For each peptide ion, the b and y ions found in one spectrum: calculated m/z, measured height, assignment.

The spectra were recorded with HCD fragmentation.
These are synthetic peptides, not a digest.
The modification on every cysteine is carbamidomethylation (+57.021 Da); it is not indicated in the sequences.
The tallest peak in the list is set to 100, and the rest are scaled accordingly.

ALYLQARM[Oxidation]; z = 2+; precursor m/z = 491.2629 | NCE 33
166.053 5 y1
185.128 40 b2
261.129 1 y4²⁺
317.671 4 y5²⁺
322.154 8 y2
348.192 23 b3
393.191 34 y3
399.202 3 y6²⁺
521.250 100 y4
634.334 83 y5
797.397 75 y6
816.473 2 b7
910.482 1 y7

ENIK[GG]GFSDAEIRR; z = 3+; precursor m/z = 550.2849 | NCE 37
175.119 51 y1
222.656 18 y3²⁺
244.093 36 b2
287.177 2 y4²⁺
300.161 5 b4²⁺
322.696 61 y5²⁺
331.220 2 y2
357.177 3 b3
380.209 3 y6²⁺
423.725 9 y7²⁺
444.304 12 y3
497.259 13 y8²⁺
525.770 100 y9²⁺
573.347 2 y4
644.384 16 y5
646.839 24 y10²⁺
703.381 5 y11²⁺
759.411 14 y6
760.402 7 y12²⁺
846.443 4 y7
1050.533 3 y9

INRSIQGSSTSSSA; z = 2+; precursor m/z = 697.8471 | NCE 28
177.087 49 y2
264.119 24 y3
351.151 21 y4
384.235 15 b3
428.735 9 b8²⁺
452.199 11 y5
472.251 7 b9²⁺
522.775 20 b10²⁺
539.231 11 y6
566.291 11 b11²⁺
584.352 41 b5
653.323 8 b13²⁺
683.284 25 y8
712.410 100 b6
769.432 20 b7
811.343 12 y9
856.464 44 b8
943.496 24 b9
1044.543 43 b10
1131.575 53 b11
1218.607 20 b12

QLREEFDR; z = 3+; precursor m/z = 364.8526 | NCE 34
175.119 100 y1
219.111 3 y3²⁺
290.146 67 y2
398.251 2 b3
426.204 14 y6²⁺
437.214 50 y3
459.719 5 b7²⁺
482.746 21 y7²⁺
527.294 1 b4
566.257 13 y4
695.299 10 y5